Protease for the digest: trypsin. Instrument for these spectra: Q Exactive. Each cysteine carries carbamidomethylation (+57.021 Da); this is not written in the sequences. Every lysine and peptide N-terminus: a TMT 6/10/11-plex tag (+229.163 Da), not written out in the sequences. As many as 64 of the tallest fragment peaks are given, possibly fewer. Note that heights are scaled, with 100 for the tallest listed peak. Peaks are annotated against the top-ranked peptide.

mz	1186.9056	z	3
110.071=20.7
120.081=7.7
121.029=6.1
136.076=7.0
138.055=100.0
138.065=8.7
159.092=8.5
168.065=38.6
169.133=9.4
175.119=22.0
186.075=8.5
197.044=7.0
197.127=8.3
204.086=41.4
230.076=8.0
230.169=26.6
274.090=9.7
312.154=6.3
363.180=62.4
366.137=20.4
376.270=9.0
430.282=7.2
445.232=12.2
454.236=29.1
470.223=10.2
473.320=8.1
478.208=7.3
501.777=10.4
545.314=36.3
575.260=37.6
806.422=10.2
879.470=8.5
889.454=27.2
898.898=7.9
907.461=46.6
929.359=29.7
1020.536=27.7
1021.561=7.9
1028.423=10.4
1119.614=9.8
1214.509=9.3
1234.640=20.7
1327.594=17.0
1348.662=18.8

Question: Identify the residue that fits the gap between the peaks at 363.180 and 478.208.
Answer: Observed 115.028, residue mass 115.027, matched to asparagine (N) with deamidation.

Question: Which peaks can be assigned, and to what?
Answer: 175.12 y1 +R | 363.18 y3 +GM | 478.21 y4 +N(deam) | 575.26 y5 +P | 929.36 y8 +GCH | 1028.42 y9 +V | 1214.51 y10 +W | 1327.59 y11 +L | 898.90 y16^2+ | 430.28 b2 +SL | 545.31 b3 +D | 806.42 b5 +FN | 907.46 b6 +T | 1020.54 b7 +L | 1119.61 b8 +V | 1234.64 b9 +D | 1348.66 b10 +N | 889.45 b6-H2O | 879.47 a6 | 169.13 int. PV-CO | 197.13 int. PV | 230.08 int. DN | 312.15 int. VDP | 470.22 int. PVTGD | 110.07 imm. H | 120.08 imm. F | 159.09 imm. W | 230.17 cleaved tag

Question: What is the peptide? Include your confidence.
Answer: SLDFNTLVDNISVDPVTGDLWVGCHPN(deam)GMR (prob. 0.98)

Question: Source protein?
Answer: Paraoxonase (PON1, A0ABI7WBS0), residues 261 to 290.

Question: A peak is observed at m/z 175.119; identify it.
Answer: For m/z 175.119, the assignment is y1: the last residue (R), charge 1+.

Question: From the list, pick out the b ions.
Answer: b2, b3, b5, b6, b7, b8, b9 and b10.

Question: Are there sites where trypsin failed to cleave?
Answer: Missed cleavages: none.